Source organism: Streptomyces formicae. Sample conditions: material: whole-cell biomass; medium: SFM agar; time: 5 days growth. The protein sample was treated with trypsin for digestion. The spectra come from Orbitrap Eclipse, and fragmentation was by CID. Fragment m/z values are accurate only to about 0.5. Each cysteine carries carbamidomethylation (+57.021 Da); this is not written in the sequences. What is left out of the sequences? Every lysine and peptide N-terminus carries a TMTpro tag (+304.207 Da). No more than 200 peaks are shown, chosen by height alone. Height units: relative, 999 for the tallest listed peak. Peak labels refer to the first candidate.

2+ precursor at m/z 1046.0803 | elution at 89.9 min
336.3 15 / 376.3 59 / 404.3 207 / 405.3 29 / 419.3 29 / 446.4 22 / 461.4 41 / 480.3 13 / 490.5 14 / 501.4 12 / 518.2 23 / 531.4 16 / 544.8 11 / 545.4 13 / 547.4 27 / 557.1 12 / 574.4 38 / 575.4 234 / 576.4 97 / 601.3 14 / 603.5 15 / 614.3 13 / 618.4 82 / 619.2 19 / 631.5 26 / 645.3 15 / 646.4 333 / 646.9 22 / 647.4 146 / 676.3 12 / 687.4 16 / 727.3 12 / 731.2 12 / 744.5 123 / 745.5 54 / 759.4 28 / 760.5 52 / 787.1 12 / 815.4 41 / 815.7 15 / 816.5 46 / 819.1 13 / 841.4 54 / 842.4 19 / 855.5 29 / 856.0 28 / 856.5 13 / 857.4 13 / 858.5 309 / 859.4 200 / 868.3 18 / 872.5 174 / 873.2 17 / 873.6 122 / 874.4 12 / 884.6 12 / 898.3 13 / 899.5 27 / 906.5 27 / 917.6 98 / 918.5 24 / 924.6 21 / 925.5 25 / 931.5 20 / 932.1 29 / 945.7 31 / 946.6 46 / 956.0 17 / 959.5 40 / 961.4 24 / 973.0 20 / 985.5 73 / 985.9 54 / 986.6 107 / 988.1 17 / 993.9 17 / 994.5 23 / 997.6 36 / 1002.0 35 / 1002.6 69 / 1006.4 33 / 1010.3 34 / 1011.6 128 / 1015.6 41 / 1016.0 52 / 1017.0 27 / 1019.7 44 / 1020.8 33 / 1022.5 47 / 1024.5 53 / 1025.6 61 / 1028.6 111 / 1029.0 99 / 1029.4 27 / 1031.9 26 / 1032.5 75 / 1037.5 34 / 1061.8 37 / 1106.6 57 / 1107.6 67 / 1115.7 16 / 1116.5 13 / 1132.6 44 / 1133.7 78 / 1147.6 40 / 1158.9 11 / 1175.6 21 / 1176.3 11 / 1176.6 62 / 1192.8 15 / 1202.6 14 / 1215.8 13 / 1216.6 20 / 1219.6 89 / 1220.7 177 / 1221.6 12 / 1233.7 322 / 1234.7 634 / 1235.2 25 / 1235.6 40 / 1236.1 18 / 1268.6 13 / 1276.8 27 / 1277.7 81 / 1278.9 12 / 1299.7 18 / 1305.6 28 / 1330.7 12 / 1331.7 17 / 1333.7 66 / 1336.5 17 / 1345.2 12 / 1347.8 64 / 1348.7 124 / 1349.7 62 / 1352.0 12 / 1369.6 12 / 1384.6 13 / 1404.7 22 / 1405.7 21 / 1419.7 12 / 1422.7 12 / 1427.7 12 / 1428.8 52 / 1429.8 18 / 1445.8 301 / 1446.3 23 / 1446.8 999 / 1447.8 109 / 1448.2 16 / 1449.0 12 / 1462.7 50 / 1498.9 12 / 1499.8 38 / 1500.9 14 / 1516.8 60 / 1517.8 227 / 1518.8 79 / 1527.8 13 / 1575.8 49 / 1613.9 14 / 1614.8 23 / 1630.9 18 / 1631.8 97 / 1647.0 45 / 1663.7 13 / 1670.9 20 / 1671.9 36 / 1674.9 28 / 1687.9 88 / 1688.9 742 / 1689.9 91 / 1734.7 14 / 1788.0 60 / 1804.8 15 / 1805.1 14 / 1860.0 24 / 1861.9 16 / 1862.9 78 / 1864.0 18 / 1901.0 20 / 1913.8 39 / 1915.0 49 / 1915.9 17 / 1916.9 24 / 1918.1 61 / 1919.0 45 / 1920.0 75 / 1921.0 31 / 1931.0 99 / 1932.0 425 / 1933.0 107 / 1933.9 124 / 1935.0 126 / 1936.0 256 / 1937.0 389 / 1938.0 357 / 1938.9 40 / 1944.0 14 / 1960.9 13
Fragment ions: 376.3 a1, 404.3 b1, 405.3 b1 isotope, 446.4 y4, 461.4 b2, 547.4 a3, 574.4 y5, 575.4 b3, 576.4 b3 isotope, 618.4 a4, 646.4 b4, 744.5 y7, 745.5 y7 isotope, 841.4 b6-NH3, 842.4 b6-NH3 isotope, 855.5 y9-NH3, 858.5 b6, 859.4 b6 isotope, 872.5 y9, 931.5 a7, 959.5 b7, 985.5 y10, 1106.6 b8, 1132.6 y11, 1219.6 b9, 1233.7 y12, 1276.8 b10, 1347.8 b11, 1348.7 y13, 1349.7 y13 isotope, 1404.7 b12, 1405.7 b12 isotope, 1428.8 y14-NH3, 1429.8 y14-NH3 isotope, 1445.8 y14, 1516.8 y15, 1517.8 b13, 1518.8 b13 isotope, 1670.9 y17-NH3, 1687.9 y17
Candidates, best first:
1. VGNAPDTFLGAGLQSALR [secure, 99%]
Formula: C86[13C]7H152N24[15N]2O28
Calculated monoisotopic mass: 2090.1445 Da
Explained intensity: 30%
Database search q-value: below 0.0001
Protein match: NADH-dependent dehydrogenase (KY5_0820, A0A291Q2V0)
Residues: 120-137
Order not shown by the fragments: S15-R18